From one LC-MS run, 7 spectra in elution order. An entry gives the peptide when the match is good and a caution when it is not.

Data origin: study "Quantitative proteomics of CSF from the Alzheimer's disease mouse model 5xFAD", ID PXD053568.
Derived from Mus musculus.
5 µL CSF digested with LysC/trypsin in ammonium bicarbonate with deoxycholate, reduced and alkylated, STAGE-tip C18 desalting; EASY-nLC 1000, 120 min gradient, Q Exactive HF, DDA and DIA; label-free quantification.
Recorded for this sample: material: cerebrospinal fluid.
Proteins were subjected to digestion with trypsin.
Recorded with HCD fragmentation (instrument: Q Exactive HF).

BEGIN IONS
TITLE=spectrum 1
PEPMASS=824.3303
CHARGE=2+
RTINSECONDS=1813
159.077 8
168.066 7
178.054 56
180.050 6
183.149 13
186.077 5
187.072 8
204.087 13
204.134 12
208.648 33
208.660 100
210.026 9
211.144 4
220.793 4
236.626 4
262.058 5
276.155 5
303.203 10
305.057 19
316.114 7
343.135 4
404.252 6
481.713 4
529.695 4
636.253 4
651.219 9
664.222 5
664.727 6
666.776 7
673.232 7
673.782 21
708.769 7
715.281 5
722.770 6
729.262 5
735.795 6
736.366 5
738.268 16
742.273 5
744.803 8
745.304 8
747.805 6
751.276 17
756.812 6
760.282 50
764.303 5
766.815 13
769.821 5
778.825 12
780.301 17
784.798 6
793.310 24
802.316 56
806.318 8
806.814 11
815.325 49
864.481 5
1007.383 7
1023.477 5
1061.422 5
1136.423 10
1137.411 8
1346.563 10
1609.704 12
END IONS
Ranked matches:
* DAEEAATGEC[Carbamidomethyl]TATVGK + a calcium ion in place of two protons (+37.947 Da) (site open)	0.75
Annotation: 204.134 -> y2; 303.203 -> y3; 404.252 -> y4; 736.366 -> y7; 1061.422 -> y10; 666.776 -> y13++; 766.815 -> y15++; 187.072 -> b2; 316.114 -> b3; 745.304 -> b8; 159.077 -> a2; 815.325 -> p-H2O++

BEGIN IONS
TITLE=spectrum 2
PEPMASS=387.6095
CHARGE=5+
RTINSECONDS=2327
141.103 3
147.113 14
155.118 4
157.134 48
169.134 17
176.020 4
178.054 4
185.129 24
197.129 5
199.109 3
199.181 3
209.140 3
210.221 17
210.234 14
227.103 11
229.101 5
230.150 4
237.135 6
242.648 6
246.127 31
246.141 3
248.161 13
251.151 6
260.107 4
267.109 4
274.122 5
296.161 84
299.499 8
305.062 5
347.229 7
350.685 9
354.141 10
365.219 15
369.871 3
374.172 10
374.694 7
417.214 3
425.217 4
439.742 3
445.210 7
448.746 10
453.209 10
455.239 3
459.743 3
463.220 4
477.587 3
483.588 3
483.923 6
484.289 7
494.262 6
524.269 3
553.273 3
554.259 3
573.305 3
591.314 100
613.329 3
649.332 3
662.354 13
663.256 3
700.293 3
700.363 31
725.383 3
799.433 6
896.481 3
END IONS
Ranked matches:
* VC[Carbamidomethyl]LLHEK[Carbamidomethyl]TPVSEHVTK	0.30
* VC[Carbamidomethyl]LLH[Carbamidomethyl]EKTPVSEHVTK	0.25
* [Carbamidomethyl]-VC[Carbamidomethyl]LLHEKTPVSEHVTK	0.10
* VC[Carbamidomethyl]LLHE[Carbamidomethyl]KTPVSEHVTK	0.05
The doubt is over which residue is modified.
Annotation for the first candidate: 147.113 -> y1; 248.161 -> y2; 347.229 -> y3; 484.289 -> y4; 242.648 -> y4++; 613.329 -> y5; 700.363 -> y6; 350.685 -> y6++; 799.433 -> y7; 896.481 -> y8; 448.746 -> y8++; 299.499 -> y8+++; 483.588 -> y12+++; 260.107 -> b2; 230.150 -> y2-H2O; 439.742 -> y8-H2O++

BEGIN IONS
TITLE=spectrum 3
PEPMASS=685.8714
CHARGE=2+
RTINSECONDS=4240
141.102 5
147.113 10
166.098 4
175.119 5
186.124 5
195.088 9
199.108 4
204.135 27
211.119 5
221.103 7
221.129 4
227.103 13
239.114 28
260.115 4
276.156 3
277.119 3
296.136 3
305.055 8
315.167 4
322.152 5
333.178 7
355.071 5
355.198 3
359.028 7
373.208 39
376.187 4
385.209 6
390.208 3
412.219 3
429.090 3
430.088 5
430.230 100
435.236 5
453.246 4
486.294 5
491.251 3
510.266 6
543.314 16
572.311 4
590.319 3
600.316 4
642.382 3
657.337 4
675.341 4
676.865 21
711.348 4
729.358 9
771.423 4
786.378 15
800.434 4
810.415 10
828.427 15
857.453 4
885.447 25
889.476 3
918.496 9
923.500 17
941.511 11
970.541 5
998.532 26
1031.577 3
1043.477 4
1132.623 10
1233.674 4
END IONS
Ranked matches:
* HTTIFEVLPEK[Carbamidomethyl]	0.70
* HTTIFEVLPE[Carbamidomethyl]K	0.05
The doubt is over which residue is modified.
Annotation for the first candidate: 204.135 -> y1; 333.178 -> y2; 430.230 -> y3; 543.314 -> y4; 642.382 -> y5; 771.423 -> y6; 918.496 -> y7; 1031.577 -> y8; 1132.623 -> y9; 1233.674 -> y10; 239.114 -> b2; 453.246 -> b4; 600.316 -> b5; 729.358 -> b6; 828.427 -> b7; 941.511 -> b8; 186.124 -> y1-H2O; 315.167 -> y2-H2O; 412.219 -> y3-H2O; 221.103 -> b2-H2O; 322.152 -> b3-H2O; 435.236 -> b4-H2O; 711.348 -> b6-H2O; 810.415 -> b7-H2O; 923.500 -> b8-H2O; 211.119 -> a2; 800.434 -> a7; 676.865 -> p-H2O++; 199.108 -> PE-CO internal; 227.103 -> PE internal; 277.119 -> FE internal; 376.187 -> FEV internal; 491.251 -> TIFE internal

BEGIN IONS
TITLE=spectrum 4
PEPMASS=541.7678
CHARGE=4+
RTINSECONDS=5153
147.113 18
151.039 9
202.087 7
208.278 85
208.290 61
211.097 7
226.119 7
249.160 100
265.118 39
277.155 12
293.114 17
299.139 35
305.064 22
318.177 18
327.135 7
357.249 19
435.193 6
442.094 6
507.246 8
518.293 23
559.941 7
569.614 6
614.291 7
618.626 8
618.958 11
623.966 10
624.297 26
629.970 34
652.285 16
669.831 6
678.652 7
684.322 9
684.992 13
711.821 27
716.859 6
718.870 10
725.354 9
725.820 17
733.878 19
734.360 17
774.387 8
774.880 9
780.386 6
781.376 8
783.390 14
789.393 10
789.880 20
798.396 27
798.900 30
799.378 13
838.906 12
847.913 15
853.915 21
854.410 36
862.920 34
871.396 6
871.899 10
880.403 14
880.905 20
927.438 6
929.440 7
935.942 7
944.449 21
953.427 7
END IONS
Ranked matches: no peptide assigned

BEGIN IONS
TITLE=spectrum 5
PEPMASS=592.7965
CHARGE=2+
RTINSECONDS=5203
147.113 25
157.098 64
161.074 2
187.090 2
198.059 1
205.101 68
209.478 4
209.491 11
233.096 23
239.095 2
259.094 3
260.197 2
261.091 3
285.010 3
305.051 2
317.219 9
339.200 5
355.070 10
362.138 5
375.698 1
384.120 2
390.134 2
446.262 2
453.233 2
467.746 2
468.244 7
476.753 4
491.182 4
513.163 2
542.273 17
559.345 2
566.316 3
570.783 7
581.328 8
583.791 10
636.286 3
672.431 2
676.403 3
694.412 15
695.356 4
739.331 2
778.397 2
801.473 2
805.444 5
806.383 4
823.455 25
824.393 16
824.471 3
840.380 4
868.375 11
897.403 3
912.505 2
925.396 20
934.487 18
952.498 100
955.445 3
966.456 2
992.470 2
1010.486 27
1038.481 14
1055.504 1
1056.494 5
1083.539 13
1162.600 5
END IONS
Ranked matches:
* TMEEILEGLK and a sodium ion in place of a proton (+21.982 Da), position not fixed by the fragments	0.90
Protein match: Serine protease inhibitor A3K (Serpina3k, P07759)
Annotation: 147.113 -> y1; 260.197 -> y2; 317.219 -> y3; 446.262 -> y4; 559.345 -> y5; 672.431 -> y6; 823.455 -> y7; 952.498 -> y8; 476.753 -> y8++; 1083.539 -> y9; 542.273 -> y9++; 233.096 -> b2; 362.138 -> b3; 513.163 -> b4; 739.331 -> b6; 868.375 -> b7; 925.396 -> b8; 1038.481 -> b9; 805.444 -> y7-H2O; 934.487 -> y8-H2O; 467.746 -> y8-H2O++; 468.244 -> y8-NH3++; 205.101 -> a2; 840.380 -> a7; 897.403 -> a8; 1010.486 -> a9; 583.791 -> p-H2O++; 261.091 -> ME internal

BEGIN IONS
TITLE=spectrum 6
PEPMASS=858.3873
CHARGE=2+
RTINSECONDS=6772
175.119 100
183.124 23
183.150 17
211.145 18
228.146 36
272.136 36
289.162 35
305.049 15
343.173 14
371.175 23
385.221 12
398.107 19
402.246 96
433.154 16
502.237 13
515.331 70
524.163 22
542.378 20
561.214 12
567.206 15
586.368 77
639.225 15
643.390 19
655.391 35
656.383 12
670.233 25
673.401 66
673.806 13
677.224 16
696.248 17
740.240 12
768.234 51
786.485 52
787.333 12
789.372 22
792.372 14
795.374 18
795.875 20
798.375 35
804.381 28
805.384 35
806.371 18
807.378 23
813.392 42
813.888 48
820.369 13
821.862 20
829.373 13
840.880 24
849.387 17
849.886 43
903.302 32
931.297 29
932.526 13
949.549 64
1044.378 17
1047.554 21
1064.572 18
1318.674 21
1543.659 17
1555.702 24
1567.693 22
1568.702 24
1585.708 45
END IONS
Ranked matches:
* LPC[Carbamidomethyl]VEDYLSAILNR + an iron(III) ion in place of three protons (+52.911 Da) (site open)	0.90
Protein match: Albumin (Alb, P07724)
Annotation: 175.119 -> y1; 289.162 -> y2; 402.246 -> y3; 515.331 -> y4; 586.368 -> y5; 673.401 -> y6; 786.485 -> y7; 949.549 -> y8; 1064.572 -> y9; 211.145 -> b2; 371.175 -> b3; 272.136 -> y2-NH3; 385.221 -> y3-NH3; 655.391 -> y6-H2O; 932.526 -> y8-NH3; 1047.554 -> y9-NH3; 183.150 -> a2; 849.387 -> p-H2O++

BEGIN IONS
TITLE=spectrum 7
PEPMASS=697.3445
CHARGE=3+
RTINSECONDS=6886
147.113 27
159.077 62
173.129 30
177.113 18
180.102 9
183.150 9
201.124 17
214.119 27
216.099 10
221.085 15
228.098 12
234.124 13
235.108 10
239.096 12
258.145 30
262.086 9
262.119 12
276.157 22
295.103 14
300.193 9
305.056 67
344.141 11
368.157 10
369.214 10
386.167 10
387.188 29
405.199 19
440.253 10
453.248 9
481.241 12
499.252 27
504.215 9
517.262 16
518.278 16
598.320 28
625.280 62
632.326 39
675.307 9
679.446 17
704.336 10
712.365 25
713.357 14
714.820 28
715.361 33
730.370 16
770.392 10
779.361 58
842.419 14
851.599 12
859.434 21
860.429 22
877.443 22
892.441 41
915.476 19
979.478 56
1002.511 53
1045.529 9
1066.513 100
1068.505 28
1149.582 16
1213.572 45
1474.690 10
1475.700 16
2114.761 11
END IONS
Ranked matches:
* SAGTSLVNFFSSLM[Oxidation]NLEEK	0.99
PTMs: oxidation on M14; Molecular formula: C91H144N22O32S; Calculated monoisotopic mass: 2089.0038 Da; Bond coverage: 15 of 18; Protein match: Apolipoprotein A-II (Apoa2, P09813)
Annotation: 147.113 -> y1; 276.157 -> y2; 405.199 -> y3; 518.278 -> y4; 632.326 -> y5; 779.361 -> y6; 892.441 -> y7; 979.478 -> y8; 1066.513 -> y9; 1213.572 -> y10; 1474.690 -> y12; 159.077 -> b2; 216.099 -> b3; 517.262 -> b6; 730.370 -> b8; 877.443 -> b9; 258.145 -> y2-H2O; 387.188 -> y3-H2O; 715.361 -> y6-CH4SO; 915.476 -> y8-CH4SO; 481.241 -> y8-H2O++; 1002.511 -> y9-CH4SO; 1149.582 -> y10-CH4SO; 386.167 -> b5-H2O; 499.252 -> b6-H2O; 598.320 -> b7-H2O; 712.365 -> b8-H2O; 859.434 -> b9-H2O; 173.129 -> SL-CO internal; 201.124 -> SL internal; 214.119 -> VN internal; 234.124 -> NF-CO internal; 235.108 -> FS internal; 262.086 -> M[Oxidation]N internal; 262.119 -> NF internal; 300.193 -> SLV internal; 504.215 -> M[Oxidation]NLE internal; 1475.700 -> y12 M+1